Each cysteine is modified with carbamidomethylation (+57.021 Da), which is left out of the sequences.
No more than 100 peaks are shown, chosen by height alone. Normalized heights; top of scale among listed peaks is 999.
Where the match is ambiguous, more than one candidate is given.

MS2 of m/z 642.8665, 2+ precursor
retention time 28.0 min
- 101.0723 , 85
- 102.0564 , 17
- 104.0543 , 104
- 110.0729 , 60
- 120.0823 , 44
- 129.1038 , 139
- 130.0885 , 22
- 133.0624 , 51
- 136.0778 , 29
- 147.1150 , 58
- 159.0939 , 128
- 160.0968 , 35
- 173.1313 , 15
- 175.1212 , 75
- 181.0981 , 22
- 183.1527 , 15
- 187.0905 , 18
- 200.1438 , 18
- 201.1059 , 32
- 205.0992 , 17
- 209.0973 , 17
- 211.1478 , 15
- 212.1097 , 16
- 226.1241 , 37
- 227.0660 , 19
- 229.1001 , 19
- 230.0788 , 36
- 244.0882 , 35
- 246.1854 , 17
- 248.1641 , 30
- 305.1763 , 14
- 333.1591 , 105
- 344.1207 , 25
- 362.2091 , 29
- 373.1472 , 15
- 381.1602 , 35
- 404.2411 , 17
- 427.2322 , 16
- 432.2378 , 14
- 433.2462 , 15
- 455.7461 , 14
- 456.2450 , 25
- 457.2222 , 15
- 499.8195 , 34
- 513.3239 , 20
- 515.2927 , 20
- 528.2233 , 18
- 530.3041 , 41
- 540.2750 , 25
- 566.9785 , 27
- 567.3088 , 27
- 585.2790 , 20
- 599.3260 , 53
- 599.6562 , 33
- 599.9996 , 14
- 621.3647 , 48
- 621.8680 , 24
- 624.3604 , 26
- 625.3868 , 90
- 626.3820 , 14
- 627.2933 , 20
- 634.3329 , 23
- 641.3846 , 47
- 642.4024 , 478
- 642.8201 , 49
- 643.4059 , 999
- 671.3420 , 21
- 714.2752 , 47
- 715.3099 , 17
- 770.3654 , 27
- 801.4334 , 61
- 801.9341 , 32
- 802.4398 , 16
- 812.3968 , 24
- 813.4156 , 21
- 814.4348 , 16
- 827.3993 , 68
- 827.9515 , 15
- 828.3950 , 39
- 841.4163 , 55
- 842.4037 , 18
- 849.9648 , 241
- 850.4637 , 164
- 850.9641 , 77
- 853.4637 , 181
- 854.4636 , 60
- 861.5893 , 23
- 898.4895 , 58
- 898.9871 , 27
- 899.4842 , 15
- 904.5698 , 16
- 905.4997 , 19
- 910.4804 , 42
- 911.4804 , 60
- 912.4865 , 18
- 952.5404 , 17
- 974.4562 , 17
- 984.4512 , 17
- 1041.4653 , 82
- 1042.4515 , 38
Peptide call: DQHFVK(carb)IQVK
Reliability: low, 40%
Neutral mass: 1283.718 Da
Peak identities: 147.1150 (y1) | 246.1854 (y2) | 904.5698 (y7) | 381.1602 (b3) | 528.2233 (b4) | 627.2933 (b5) | 911.4804 (b7) | 456.2450 (b7^2+) | 129.1038 (y1-H2O) | 130.0885 (y1-NH3) | 227.0660 (b2-NH3) | 101.0723 (immonium Q) | 110.0729 (immonium H) | 120.0823 (immonium F) | 912.4865 (b7 isotope)

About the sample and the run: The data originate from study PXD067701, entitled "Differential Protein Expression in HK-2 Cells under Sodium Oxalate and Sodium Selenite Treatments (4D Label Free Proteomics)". This sample is of Homo sapiens origin. The sample: strain: HK-2; material: cells; treatment: sodium oxalate. Enzymatic digestion was performed using trypsin. Acquisition: HCD on Q Exactive.